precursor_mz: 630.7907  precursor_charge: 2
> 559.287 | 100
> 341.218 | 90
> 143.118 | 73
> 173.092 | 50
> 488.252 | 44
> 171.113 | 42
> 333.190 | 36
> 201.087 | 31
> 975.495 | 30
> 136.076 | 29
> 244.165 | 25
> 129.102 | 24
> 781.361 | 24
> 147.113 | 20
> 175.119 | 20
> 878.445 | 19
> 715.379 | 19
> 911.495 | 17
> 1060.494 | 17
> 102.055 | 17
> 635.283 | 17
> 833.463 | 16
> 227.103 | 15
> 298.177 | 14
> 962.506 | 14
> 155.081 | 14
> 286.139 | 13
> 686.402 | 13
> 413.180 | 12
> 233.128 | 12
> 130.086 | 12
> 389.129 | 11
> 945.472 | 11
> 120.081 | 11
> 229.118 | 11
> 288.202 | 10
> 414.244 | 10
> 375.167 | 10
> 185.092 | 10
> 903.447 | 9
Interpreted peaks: 147.113: y1 +K; 333.190: y2 +W; 559.287: y4 +PE; 945.472: y8; 1060.494: y9 +D; 201.087: b2 +AE; 129.102: y1-H2O; 130.086: y1-NH3; 173.092: a2; 389.129: internal DSDA; 413.180: internal PEW; 102.055: immonium E
ID: AEDSDAIPEWK
Probability: 99%
Lower-ranked matches: -
Molecular formula: C55H81N13O21
Error: -0.1 ppm
Intensity explained: 35%
Bonds covered: 5 of 10
Protein match: Ankyrin-1 (Ank1, Q02357)
Protein's organism: Mus musculus
Probably mixed in: GLDPYNM[Oxidation]LPPK, charge 2, m/z 630.82; its peaks: 171.113: b2; 244.165: y2; 286.139: b3; 341.218: y3; 715.379: y6; 878.445: y7; 975.495: y8

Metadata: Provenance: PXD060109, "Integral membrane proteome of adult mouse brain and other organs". Sample species: Mus musculus. Sample details: genotype: wild type; material: spleen; extract: integral membrane fraction (carbonate-extracted); time: adult. The peptides come from proteins digested with trypsin.